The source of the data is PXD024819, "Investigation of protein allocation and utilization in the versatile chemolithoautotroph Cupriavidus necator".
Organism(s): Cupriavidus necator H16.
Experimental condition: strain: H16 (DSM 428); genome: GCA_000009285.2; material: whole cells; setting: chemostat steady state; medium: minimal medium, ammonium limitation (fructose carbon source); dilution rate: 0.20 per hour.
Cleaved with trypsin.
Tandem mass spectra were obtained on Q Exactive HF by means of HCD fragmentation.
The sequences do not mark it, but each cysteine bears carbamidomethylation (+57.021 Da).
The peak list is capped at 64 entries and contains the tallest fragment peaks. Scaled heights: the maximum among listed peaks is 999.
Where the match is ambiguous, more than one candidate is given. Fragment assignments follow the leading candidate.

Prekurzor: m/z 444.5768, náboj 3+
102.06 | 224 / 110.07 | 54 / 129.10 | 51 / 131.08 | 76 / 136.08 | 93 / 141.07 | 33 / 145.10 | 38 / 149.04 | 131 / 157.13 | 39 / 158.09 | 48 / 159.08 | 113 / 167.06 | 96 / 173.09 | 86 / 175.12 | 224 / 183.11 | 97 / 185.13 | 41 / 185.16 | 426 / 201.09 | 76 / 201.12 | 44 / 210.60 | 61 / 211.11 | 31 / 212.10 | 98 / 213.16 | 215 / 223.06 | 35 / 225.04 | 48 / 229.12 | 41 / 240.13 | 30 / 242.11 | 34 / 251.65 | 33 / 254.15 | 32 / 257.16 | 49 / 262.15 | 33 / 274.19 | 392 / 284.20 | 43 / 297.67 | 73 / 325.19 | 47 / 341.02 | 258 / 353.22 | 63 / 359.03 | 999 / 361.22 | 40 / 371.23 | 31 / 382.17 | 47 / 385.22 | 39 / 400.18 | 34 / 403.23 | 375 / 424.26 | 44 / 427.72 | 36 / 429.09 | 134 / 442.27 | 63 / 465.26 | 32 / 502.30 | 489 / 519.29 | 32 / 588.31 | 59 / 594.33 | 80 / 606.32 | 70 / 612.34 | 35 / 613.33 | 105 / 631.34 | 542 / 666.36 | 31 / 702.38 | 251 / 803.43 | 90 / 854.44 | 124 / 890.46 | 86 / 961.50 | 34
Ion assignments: [(102.06, "E immonium"), (131.08, "internal-AS-CO"), (141.07, "internal-AS-H2O"), (145.10, "internal-TA-CO"), (157.13, "internal-LA-CO"), (158.09, "y1-NH3+"), (159.08, "internal-AS"), (173.09, "internal-TA"), (175.12, "y1+"), (185.13, "internal-LA"), (185.16, "a2+"), (201.09, "internal-AE"), (201.12, "internal-EV-CO"), (211.11, "internal-EV-H2O"), (213.16, "b2+"), (229.12, "internal-EV"), (251.65, "y4++"), (257.16, "y2-NH3+"), (274.19, "y2+"), (284.20, "b3+"), (353.22, "b4-H2O+"), (371.23, "b4+"), (385.22, "y3-H2O+"), (403.23, "y3+"), (424.26, "b5-H2O+"), (442.27, "b5+"), (502.30, "y4+"), (612.34, "b7-H2O+"), (613.33, "y5-H2O+"), (631.34, "y5+"), (666.36, "p++"), (702.38, "y6+"), (803.43, "y7+"), (890.46, "y8+"), (961.50, "y9+")]
Peptide matches:
- VLASASTAEVEVR | very strong, 99%
Molecular formula: C56H98N16O21
Monoisotopic mass: 1330.7092 Da
Error: -0.5 ppm
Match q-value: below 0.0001
Organism: Cupriavidus necator
Observed mass: 1330.709 Da
Residues the ladder does not order: V1-L2